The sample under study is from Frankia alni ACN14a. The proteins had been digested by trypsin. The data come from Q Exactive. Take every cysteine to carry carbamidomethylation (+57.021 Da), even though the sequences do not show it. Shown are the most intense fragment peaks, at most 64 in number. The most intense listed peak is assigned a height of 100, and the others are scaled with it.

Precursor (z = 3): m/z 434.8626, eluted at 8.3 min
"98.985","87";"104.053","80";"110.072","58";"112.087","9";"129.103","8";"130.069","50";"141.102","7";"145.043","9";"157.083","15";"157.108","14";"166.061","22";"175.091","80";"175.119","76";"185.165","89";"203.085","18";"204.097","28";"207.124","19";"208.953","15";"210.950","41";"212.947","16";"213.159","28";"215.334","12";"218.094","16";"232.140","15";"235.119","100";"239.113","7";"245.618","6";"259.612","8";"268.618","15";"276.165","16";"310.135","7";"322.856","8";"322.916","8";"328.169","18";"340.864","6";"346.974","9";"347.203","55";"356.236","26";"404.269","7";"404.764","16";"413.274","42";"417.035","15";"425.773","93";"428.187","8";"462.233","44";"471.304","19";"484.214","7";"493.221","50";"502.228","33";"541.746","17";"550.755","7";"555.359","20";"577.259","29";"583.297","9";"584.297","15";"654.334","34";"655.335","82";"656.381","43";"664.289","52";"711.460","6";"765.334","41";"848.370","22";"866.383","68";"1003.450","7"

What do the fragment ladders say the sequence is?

Since the precursor at m/z 434.8626 has charge 3+, its neutral mass is 1301.566 Da.

y series, read from the C-terminus, starting from water plus a proton (19.018):
y1 175.119: +156.101 = R
y2 276.165: +101.046 = T
y3 347.203: +71.038 = A
y4 462.233: +115.030 = D
y5 577.259: +115.026 = D
y6 664.289: +87.030 = S
y7 765.334: +101.045 = T
y8 866.383: +101.049 = T
y9 1003.450: +137.067 = H
What remains between the final y ion and the whole peptide (MH+)? 299.12 = a gap, not read here

Partial sequence: (299.12 Da)HTTSDDATR.

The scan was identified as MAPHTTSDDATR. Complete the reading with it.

MAP accounts for the 299.12 gap (calc. 299.130).
The peptide's calculated mass is 1301.567 Da.

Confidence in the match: 99%
Annotation:
175.119: y1
276.165: y2
347.203: y3
462.233: y4
577.259: y5
664.289: y6
765.334: y7
866.383: y8
1003.450: y9
502.228: y9 2+
550.755: y10 2+
203.085: b2
157.108: y1-H2O
848.370: y8-H2O
493.221: y9-H2O 2+
541.746: y10-H2O 2+
175.091: a2
104.053: immonium M
110.072: immonium H
112.087: immonium R-NH3